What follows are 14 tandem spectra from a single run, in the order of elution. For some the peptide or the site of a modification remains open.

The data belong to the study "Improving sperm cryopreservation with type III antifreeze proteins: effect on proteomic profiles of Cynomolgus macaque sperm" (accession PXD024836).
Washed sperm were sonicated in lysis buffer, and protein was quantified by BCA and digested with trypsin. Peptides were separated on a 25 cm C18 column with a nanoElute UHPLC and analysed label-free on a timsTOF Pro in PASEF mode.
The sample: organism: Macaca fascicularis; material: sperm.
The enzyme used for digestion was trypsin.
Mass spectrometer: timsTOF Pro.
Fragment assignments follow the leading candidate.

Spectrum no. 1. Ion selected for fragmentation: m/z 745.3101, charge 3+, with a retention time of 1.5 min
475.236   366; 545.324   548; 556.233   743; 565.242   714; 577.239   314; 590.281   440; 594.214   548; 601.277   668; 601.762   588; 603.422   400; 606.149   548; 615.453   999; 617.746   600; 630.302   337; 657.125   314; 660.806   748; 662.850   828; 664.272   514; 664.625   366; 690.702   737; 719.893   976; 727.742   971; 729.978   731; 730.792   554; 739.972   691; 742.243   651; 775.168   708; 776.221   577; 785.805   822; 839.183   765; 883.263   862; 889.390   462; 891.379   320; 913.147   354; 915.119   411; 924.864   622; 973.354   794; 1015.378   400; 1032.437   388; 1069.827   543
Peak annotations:
mz,ion
889.390,y9+
601.762,y12++
1032.437,b10+
565.242,b11++
730.792,b14++
1015.378,b10-NH3+
556.233,b11-H2O++
664.272,b13-H2O++
785.805,b15-H2O++
Ranking:
1. GGQDHHGTQNPSQ[+0.9840]DQGNSPSGK | 30%
2. GGQDHHGTQN[+0.9840]PSQDQGNSPSGK | 10%

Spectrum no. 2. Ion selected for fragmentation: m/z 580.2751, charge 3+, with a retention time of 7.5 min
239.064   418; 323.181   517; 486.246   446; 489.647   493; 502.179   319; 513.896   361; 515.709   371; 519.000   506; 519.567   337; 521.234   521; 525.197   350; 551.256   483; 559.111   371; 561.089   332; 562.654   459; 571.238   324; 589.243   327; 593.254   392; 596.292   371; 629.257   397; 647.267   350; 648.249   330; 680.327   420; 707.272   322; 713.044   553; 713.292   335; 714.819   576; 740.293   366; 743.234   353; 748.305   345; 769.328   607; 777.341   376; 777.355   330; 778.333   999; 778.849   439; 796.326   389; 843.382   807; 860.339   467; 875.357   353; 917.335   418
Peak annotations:
mz,ion
680.327,y6+
843.382,y7+
596.292,b6+
323.181,y3-H2O+
769.328,y13-NH3++
521.234,b9-H2O++
Ranking:
1. ALLN[-17.0265]NSHYYHMAHGK | 20%
2. ALLNN[-17.0265]SHYYHMAHGK | 20%

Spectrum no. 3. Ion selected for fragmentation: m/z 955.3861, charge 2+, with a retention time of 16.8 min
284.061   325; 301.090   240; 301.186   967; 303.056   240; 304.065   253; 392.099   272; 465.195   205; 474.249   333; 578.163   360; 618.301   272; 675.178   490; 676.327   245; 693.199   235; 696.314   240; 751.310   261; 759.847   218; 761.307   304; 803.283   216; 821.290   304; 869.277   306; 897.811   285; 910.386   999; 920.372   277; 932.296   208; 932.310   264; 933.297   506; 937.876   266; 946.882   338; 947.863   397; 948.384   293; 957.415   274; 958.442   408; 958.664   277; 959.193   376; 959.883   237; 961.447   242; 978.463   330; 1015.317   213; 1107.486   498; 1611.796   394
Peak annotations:
mz,ion
301.186,y3+
978.463,y9+
1107.486,y10+
618.301,y11++
759.847,y14++
392.099,b3+
578.163,b5+
675.178,b6+
803.283,b7+
932.310,b8+
961.447,y9-NH3+
303.056,b2-H2O+
946.882,precursor-NH3++
Ranking:
1. C[+57.0215]C[+57.0215]AADD[-18.0106]KEAC[+57.0215]FAVEGPK | 40%

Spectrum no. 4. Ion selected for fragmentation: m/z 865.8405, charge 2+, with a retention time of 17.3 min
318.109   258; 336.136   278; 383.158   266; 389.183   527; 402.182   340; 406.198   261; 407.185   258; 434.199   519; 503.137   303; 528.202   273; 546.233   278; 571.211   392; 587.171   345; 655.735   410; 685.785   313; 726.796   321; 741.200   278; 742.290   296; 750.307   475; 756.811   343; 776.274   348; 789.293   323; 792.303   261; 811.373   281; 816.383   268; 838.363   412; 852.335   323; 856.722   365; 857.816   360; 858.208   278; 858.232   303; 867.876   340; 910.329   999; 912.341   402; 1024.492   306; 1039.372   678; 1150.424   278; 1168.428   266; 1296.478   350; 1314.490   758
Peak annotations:
mz,ion
750.307,y6+
910.329,y7+
1039.372,y8+
1314.490,y10+
318.109,b3+
1150.424,y9-NH3+
1296.478,y10-H2O+
726.796,y12-H2O++
546.233,b5-H2O+
Ranking:
1. YN[-17.0265]GVFQEC[+57.0215]C[+57.0215]QAEDK | 35%

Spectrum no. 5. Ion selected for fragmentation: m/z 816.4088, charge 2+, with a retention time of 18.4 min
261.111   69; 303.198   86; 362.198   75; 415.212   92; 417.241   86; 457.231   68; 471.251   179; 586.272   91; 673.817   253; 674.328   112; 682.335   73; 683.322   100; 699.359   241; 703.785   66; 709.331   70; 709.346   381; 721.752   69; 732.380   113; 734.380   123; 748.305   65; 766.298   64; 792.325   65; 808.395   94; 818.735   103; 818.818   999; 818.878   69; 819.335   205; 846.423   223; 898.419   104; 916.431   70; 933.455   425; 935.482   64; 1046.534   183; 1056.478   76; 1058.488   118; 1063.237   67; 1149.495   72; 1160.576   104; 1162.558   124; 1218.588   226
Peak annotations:
mz,ion
417.241,y4+
732.380,y7+
846.423,y8+
933.455,y9+
1046.534,y10+
1218.588,y12+
673.817,y13++
709.346,y14++
471.251,b5+
586.272,b6+
699.359,b7+
916.431,y9-NH3+
682.335,b7-NH3+
Ranking:
1. TIAQGN[+0.9840]LSNTDVQAAK | 55%
2. TIAQ[+0.9840]GNLSNTDVQAAK | 35%

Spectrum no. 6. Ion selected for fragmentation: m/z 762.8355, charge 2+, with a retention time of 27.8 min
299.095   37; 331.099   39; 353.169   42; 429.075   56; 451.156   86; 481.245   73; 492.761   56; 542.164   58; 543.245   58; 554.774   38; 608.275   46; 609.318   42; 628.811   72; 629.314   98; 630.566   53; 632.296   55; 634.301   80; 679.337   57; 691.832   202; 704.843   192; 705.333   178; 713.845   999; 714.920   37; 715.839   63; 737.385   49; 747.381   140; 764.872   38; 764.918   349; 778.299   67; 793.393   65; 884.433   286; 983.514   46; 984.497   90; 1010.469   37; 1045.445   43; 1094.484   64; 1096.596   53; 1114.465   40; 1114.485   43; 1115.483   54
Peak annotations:
mz,ion
634.301,y6+
747.381,y7+
884.433,y8+
983.514,y9+
1096.596,y10+
628.811,y11++
679.337,y12++
429.075,b3+
542.164,b4+
778.299,b6+
331.099,b3-H3PO4+
543.245,b5-H3PO4+
793.393,b7-H3PO4+
1094.484,b10-H3PO4+
713.845,precursor-H3PO4++
629.314,y11++ isotope
Ranking:
1. S[+79.9663]TC[+57.0215]LVHIEGDSVK | 98%
Modifications: phosphorylation on S1 and carbamidomethylation on C3 | Error: -8.3 ppm | Stretches of unproven order: E8-K13

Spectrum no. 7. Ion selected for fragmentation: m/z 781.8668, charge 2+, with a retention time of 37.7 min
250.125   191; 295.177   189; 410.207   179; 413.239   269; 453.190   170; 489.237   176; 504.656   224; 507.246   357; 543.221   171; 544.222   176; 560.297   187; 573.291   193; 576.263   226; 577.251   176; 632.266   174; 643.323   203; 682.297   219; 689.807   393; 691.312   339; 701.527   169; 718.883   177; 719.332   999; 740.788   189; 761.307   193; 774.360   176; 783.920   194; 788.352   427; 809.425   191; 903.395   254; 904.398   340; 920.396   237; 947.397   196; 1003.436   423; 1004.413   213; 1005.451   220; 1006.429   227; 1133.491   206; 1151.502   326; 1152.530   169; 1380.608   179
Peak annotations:
mz,ion
507.246,y4+
719.332,y6+
788.352,y7+
1003.436,y9+
689.807,y12++
413.239,b4+
560.297,b5+
489.237,y4-H2O+
1133.491,y10-NH3+
Ranking:
1. ALVEFTNS[-18.0106]PDC[+57.0215]LSK | 25%
2. ALVEFT[-18.0106]NSPDC[+57.0215]LSK | 15%

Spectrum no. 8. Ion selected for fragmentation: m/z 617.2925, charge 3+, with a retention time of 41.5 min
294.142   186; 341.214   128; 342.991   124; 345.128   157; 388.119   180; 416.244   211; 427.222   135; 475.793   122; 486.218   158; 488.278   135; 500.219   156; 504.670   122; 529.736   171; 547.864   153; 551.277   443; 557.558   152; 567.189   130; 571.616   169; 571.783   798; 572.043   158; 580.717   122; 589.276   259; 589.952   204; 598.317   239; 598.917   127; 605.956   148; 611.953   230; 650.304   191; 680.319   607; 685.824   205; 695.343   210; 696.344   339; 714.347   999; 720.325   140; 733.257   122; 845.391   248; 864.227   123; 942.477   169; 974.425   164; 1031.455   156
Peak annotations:
mz,ion
294.142,y2+
551.277,y5+
680.319,y6+
714.347,b6+
845.391,b7+
974.425,b8+
650.304,b11++
685.824,b12++
416.244,y4-CH4SO+
696.344,b6-H2O+
720.325,b13-H2O++
500.219,internal RPMD
Ranking:
1. TIRPMDMET[-18.0106]IEASVM[+15.9949]K | 35%

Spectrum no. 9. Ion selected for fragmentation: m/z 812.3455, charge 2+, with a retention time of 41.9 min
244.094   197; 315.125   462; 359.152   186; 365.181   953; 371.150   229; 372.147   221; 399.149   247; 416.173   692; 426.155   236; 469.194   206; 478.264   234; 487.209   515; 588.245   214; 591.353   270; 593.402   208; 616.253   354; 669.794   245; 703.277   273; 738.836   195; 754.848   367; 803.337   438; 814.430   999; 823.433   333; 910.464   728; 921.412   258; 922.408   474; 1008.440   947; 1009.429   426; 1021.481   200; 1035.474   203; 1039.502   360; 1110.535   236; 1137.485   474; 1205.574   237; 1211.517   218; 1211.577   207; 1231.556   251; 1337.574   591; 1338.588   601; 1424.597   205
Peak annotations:
mz,ion
365.181,y3+
478.264,y4+
591.353,y5+
921.412,y7+
1008.440,y8+
1137.485,y9+
1424.597,y12+
315.125,b3+
416.173,b4+
487.209,b5+
616.253,b6+
703.277,b7+
823.433,y7-H3PO4+
910.464,y8-H3PO4+
1039.502,y9-H3PO4+
1110.535,y10-H3PO4+
1211.577,y11-H3PO4+
399.149,b4-NH3+
469.194,b5-H2O+
803.337,precursor-H2O++
Ranking:
1. AQDTAESYS[+79.9663]LISMK | 99%
Modifications: phosphorylation on S9 | Error: -8.3 ppm | Stretches of unproven order: A1-Q2, Y8-S9, S12-K14

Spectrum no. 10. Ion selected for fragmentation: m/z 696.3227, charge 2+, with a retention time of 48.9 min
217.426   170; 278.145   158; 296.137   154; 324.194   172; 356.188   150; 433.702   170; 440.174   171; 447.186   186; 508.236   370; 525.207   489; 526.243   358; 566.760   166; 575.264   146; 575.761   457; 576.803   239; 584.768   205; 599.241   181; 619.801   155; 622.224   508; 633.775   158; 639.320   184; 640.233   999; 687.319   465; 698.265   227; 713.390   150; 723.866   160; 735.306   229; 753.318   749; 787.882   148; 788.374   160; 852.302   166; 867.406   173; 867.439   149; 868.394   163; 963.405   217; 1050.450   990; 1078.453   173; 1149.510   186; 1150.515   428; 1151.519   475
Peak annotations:
mz,ion
278.145,y2+
525.207,y4+
640.233,y5+
753.318,y6+
433.702,y7++
963.405,y8+
1050.450,y9+
1149.510,y10+
575.264,y10++
526.243,b5+
639.320,b6+
867.439,b8+
622.224,y5-H2O+
735.306,y6-H2O+
324.194,b3-H2O+
508.236,b5-H2O+
687.319,precursor-H2O++
Ranking:
1. EIVSD[-18.0106]LIDSC[+57.0215]MK | 85%
2. EIVS[-18.0106]DLIDSC[+57.0215]MK | 5%
Modifications: dehydration on D5 and carbamidomethylation on C10 | Error: -11.8 ppm | Stretches of unproven order: E1-I2, S9-C10, M11-K12

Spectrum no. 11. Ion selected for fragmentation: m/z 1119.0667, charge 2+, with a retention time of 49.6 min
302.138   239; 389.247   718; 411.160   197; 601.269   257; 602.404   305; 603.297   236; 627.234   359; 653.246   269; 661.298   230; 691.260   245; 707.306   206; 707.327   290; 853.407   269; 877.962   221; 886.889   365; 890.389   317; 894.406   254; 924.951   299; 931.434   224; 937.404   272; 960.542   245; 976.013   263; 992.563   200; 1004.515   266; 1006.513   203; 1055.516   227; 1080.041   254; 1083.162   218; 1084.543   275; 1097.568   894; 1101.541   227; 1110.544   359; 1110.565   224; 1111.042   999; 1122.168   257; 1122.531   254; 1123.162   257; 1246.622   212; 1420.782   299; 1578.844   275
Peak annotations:
mz,ion
389.247,y3+
960.542,y8+
976.013,y17++
1004.515,y18++
937.404,b9+
1110.565,precursor-NH3++
Ranking:
1. TQGGSQTNYVLQTEELVAKK[+43.0058] | 30%

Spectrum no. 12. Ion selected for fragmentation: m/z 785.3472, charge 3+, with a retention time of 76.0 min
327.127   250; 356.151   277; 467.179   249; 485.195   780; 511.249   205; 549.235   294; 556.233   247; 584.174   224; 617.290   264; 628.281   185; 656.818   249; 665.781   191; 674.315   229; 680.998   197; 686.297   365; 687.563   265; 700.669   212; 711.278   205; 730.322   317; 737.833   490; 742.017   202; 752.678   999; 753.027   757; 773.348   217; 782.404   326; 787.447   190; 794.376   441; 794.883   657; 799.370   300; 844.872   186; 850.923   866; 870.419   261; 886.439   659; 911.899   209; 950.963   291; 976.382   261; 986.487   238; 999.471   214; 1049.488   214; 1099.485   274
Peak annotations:
mz,ion
549.235,y4+
686.297,y5+
799.370,y6+
870.419,y7+
737.833,y12++
794.376,y13++
850.923,y14++
886.439,y15++
950.963,y16++
986.487,y17++
1049.488,y19-H3PO4++
356.151,b5-H3PO4+
485.195,b6-H3PO4+
556.233,b7-H3PO4+
782.404,b9-H3PO4+
752.678,precursor-H3PO4+++
794.883,y13++ isotope
Ranking:
1. GTGS[+79.9663]AEALLQNAYQAIHNEMR | 60%
2. GT[+79.9663]GSAEALLQNAYQAIHNEMR | 20%

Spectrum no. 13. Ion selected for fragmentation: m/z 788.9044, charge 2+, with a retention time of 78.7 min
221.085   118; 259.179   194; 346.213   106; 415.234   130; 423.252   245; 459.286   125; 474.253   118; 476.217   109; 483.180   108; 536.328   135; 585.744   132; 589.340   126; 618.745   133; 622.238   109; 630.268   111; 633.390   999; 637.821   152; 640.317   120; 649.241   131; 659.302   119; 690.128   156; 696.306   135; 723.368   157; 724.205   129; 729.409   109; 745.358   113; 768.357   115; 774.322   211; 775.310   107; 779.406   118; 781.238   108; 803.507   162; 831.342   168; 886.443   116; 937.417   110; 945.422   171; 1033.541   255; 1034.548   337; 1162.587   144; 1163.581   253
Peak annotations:
mz,ion
423.252,y3+
536.328,y4+
633.390,y5+
803.507,y7+
1033.541,y9+
1162.587,y10+
415.234,b3+
659.302,b5+
774.322,b6+
831.342,b7+
259.179,a2+
Ranking:
1. [+26.0157]-LFQEDDGIPLYLK | 90%
Modifications: an acetaldehyde adduct on the N-terminus | Error: -15.3 ppm | Stretches of unproven order: L1-Q3, Y11-K13

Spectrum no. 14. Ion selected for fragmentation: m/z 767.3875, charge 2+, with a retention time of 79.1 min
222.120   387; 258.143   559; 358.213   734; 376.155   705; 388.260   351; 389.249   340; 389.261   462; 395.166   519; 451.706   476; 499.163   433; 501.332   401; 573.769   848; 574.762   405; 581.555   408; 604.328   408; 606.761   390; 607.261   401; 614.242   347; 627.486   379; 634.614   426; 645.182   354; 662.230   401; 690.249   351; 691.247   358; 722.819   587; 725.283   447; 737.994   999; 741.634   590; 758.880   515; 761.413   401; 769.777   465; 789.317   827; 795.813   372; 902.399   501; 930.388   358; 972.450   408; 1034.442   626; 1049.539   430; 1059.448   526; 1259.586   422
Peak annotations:
mz,ion
501.332,y4+
690.249,b6+
789.317,b7+
902.399,b8+
258.143,y2-NH3+
Ranking:
1. MD[-18.0106]M[+15.9949]SNIVLMLIQK | 15%
2. M[+15.9949]DMS[-18.0106]NIVLMLIQK | 10%
3. M[+15.9949]D[-18.0106]MSNIVLMLIQK | 10%